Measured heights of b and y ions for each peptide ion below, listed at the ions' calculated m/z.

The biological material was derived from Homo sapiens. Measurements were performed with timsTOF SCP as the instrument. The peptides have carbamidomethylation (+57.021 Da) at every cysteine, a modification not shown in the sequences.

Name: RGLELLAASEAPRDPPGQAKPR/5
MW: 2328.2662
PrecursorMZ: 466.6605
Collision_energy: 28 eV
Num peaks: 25
272.1717 26 y2
327.2139 35 b3
377.2219 8 y7++
400.2667 44 y3
425.7483 44 y8++
456.2565 50 b4
456.2691 51 b9++
471.3038 10 y4
520.7904 16 b10++
569.3406 100 b5
599.3624 30 y5
609.8387 59 y11++
645.3573 55 y12++
656.3839 25 y6
682.4246 63 b6
709.8786 25 y13++
753.3946 43 y14++
753.4366 11 y7
753.4617 28 b7
788.9131 51 y15++
788.9257 41 b15++
824.4317 28 y16++
850.4894 30 y8
880.9738 25 y17++
965.5107 10 b19++

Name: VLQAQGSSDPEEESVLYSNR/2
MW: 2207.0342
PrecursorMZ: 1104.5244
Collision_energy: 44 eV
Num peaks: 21
289.1619 31 y2
341.2183 53 b3
376.1939 47 y3
412.2554 44 b4
539.2573 100 y4
540.3140 18 b5
597.3355 17 b6
652.3413 66 y5
684.3675 28 b7
751.4097 32 y6
771.3995 10 b8
838.4418 29 y7
886.4265 20 b9
967.4843 29 y8
1096.5270 21 y9
1112.5219 14 b11
1241.5645 22 b12
1322.6223 25 y11
1437.6492 32 y12
1556.7075 17 b15
1669.7915 41 b16

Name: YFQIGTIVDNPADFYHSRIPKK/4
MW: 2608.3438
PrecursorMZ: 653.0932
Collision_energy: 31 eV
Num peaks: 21
311.1390 31 b2
372.2605 42 y3
439.1976 43 b3
485.3446 29 y4
514.8036 63 y8++
552.2817 39 b4
588.3378 61 y9++
609.3031 12 b5
641.4457 74 y5
645.8513 60 y10++
681.3699 93 y11++
710.3508 56 b6
728.4777 76 y6
729.8962 61 y12++
786.9177 65 y13++
823.4349 57 b7
844.4312 54 y14++
893.9654 66 y15++
922.5033 35 b8
1029.5420 100 y18++
1037.5303 14 b9

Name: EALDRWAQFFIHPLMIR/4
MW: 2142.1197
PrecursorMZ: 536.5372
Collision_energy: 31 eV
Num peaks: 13
315.1938 80 y5++
383.7233 88 y6++
419.2435 71 y3
440.2653 38 y7++
532.3276 72 y4
587.3337 56 y9++
629.3803 100 y5
766.4393 87 y6
771.3784 47 b6
842.4155 35 b7
879.5233 61 y7
1026.5917 30 y8
1173.6602 16 y9

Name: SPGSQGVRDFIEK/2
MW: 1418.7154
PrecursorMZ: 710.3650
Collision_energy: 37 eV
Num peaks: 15
276.1554 27 y2
329.1456 75 b4
389.2395 69 y3
457.2041 100 b5
536.3079 90 y4
651.3348 55 y5
769.3951 49 b8
807.4359 32 y6
884.4221 34 b9
906.5043 33 y7
963.5258 46 y8
1031.4905 54 b10
1144.5746 52 b11
1178.6165 15 y10
1235.6378 41 y11

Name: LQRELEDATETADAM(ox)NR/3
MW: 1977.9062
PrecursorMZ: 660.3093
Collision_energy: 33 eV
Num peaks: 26
242.1499 28 b2
289.1619 29 y2
320.6925 61 b5++
385.2138 41 b6++
398.2510 43 b3
436.1973 10 y3
442.7273 45 b7++
478.2458 100 b8++
507.2344 34 y4
512.7219 69 y9++
527.2936 41 b4
528.7697 27 b9++
593.2910 43 b10++
622.2614 76 y5
640.3777 30 b5
643.8148 33 b11++
693.2985 77 y6
736.8468 34 b13++
769.4203 63 b6
794.3461 95 y7
884.4472 74 b7
923.3887 62 y8
955.4843 28 b8
1024.4364 18 y9
1056.5320 44 b9
1185.5746 17 b10

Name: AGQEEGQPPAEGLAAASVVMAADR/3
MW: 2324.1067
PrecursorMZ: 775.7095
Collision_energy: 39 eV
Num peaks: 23
257.1244 61 b3
290.1459 56 y2
331.6682 33 y6++
361.1830 40 y3
432.2201 39 y4
460.2369 44 y9++
515.2096 42 b5
563.2606 72 y5
572.2311 43 b6
616.3268 33 y13++
662.3290 46 y6
700.2897 100 b7
761.3975 27 y7
797.3424 19 b8
813.4194 52 y17++
848.4294 90 y8
894.3952 53 b9
919.4666 34 y9
965.4323 20 b10
990.5037 36 y10
1061.5408 17 y11
1151.4963 14 b12
1264.5804 31 b13

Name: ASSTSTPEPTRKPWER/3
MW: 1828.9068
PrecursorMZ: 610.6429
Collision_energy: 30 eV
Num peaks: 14
304.1616 28 y2
347.1561 22 b4
358.1979 54 y5++
535.2358 26 b6
535.2987 44 y8++
587.2936 45 y4
599.8200 67 y9++
648.3464 100 y10++
698.8702 36 y11++
715.3886 41 y5
742.3862 82 y12++
792.9101 37 y13++
836.4261 46 y14++
879.9421 28 y15++

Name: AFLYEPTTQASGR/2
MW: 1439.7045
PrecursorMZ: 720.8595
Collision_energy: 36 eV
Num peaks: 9
219.1128 26 b2
332.1969 37 b3
495.2602 56 b4
624.3028 46 b5
720.3635 27 y7
721.3555 100 b6
817.4163 67 y8
946.4589 24 y9
1109.5222 25 y10

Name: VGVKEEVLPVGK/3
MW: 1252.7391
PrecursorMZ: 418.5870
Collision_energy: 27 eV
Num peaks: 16
204.1343 25 y2
303.2027 29 y3
384.2605 18 b4
400.2554 100 y4
499.7977 23 y9++
513.3031 28 b5
513.3395 56 y5
549.3319 28 y10++
577.8426 31 y11++
612.4079 25 y6
642.3457 55 b6
741.4141 13 b7
741.4505 22 y7
870.4931 19 y8
951.5510 7 b9
998.5881 8 y9